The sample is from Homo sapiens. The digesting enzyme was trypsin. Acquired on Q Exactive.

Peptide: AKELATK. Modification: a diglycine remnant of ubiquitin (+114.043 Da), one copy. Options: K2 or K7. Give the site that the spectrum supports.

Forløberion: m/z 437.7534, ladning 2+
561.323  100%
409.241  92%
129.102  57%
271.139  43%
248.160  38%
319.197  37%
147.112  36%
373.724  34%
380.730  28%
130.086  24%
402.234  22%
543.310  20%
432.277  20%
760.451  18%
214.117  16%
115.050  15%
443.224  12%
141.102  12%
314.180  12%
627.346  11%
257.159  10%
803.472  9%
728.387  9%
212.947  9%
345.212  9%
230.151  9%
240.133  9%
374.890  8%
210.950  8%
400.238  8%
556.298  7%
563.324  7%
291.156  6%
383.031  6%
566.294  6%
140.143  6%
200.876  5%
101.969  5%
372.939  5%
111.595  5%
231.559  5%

Looking at y2 at 248.160, y3 at 319.197 and y5 at 561.323, the match is with K2, not with K7. AK[GG]ELATK, modified at K2.

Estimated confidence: 99%
Ions assigned:
ion	m/z
y1	147.112
y2	248.160
y3	319.197
y4	432.277
y5	561.323
y6^2	402.234
b2	314.180
b3	443.224
b5	627.346
b6	728.387
y1-H2O	129.102
y1-NH3	130.086
y2-H2O	230.151
y5-H2O	543.310